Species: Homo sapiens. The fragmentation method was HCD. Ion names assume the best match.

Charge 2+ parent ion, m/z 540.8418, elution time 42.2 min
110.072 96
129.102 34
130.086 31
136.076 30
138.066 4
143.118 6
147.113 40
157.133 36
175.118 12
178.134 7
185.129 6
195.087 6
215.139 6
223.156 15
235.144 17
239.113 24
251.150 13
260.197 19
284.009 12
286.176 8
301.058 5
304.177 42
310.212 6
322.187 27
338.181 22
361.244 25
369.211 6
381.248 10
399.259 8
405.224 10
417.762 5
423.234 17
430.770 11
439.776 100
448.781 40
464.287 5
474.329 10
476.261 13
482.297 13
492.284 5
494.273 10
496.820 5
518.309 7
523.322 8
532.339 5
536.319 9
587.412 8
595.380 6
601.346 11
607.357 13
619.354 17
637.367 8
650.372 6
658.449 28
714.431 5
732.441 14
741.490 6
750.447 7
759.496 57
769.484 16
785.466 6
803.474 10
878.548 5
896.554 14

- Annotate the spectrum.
  y8-H2O++ at 439.78; immonium H at 110.07; y7 at 759.50; y8++ at 448.78; y1 at 147.11; a2 at 157.13; y1-H2O at 129.10; y1-NH3 at 130.09; y6 at 658.45; b3 at 322.19; y3 at 361.24; int HT at 239.11; y2 at 260.20; b4 at 423.23; int IH-CO at 223.16; y8 at 896.55; int IH at 251.15; b6 at 607.36; b5-H2O at 476.26; y4 at 474.33; b5 at 494.27; b8-H2O at 803.47; b4-H2O at 405.22; int TAIL at 399.26; int TAI at 286.18; y5 at 587.41; int LT at 215.14; b2 at 185.13; y7-H2O at 741.49; y8-H2O at 878.55

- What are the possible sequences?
  AIHTAILTLK (almost certain)

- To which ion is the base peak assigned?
  m/z 439.776 represents y8-H2O++, namely the last 8 residues (HTAILTLK), charge 2+ after loss of water.